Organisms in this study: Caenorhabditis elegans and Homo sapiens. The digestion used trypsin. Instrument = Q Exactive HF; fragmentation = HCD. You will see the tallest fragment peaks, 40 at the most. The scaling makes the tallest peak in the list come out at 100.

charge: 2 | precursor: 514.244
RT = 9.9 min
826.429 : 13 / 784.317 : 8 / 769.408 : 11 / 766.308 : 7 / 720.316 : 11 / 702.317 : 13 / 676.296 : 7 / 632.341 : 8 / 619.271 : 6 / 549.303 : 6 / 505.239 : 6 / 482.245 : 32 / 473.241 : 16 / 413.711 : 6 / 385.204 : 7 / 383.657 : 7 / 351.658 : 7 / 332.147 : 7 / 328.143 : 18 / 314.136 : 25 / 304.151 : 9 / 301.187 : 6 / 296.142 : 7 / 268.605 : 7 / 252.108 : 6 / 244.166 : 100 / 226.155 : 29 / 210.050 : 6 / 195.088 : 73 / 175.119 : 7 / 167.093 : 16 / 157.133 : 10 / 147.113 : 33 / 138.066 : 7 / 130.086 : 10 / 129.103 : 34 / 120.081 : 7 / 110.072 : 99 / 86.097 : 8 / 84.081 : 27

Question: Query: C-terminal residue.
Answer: Lysine (K).

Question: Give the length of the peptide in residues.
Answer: It contains 9 residues.

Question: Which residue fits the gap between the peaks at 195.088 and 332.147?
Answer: The two peaks differ by 137.059; this matches histidine (H), residue mass 137.059.

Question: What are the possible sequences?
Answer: HGHM[Oxidation]GFTPK
Assignment confidence: 99%

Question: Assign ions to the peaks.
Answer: imm(K-NH3) = 84.081, imm(H) = 110.072, imm(F) = 120.081, y1-H2O+ = 129.103, y1-NH3+ = 130.086, y1+ = 147.113, a2+ = 167.093, b2+ = 195.088, y2-H2O+ = 226.155, y2+ = 244.166, b5++ = 268.605, a3+ = 304.151, b3-H2O+ = 314.136, b3+ = 332.147, b7-H2O++ = 383.657, precursor-CH4SO++ = 482.245, precursor-H2O++ = 505.239, y5+ = 549.303, b6-CH4SO+ = 619.271, y6-CH4SO+ = 632.341, b7-CH4SO+ = 720.316, b7-H2O+ = 766.308, b7+ = 784.317

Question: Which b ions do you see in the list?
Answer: b2, b3, b5 and b7.